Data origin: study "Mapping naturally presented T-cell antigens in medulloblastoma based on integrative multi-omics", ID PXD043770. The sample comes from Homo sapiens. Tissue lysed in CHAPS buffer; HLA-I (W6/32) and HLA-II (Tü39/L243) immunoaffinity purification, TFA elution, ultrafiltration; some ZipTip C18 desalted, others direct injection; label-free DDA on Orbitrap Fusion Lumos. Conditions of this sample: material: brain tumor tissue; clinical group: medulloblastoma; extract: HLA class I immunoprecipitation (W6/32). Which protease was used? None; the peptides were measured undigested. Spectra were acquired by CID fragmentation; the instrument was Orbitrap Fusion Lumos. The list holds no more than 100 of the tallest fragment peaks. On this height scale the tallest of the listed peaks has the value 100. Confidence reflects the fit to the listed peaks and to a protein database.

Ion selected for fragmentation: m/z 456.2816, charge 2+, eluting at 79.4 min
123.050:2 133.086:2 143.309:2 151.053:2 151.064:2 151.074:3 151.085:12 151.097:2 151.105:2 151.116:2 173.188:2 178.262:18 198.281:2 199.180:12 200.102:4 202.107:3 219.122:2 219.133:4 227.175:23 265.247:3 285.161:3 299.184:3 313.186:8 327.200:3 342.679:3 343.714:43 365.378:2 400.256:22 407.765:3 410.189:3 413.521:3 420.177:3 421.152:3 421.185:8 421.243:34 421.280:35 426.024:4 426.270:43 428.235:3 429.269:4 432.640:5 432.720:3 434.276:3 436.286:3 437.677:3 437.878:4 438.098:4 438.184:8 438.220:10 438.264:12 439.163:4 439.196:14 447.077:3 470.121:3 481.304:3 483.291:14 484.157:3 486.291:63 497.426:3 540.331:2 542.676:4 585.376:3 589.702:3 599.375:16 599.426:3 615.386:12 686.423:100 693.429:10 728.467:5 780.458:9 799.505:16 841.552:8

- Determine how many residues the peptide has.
  9 residues.

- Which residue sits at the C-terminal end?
  Leucine or isoleucine, written L/I.

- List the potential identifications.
  AQILGPLSI [0.99]

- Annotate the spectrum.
  y(5) 486.291; b(4) 426.270; y(6) 599.375; b(5) 483.291; b(7) 693.429; b(8) 780.458; b(3) 313.186; y(2) 219.133; b(2) 200.102; y(4) 429.269

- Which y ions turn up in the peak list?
  y2, y4, y5 and y6.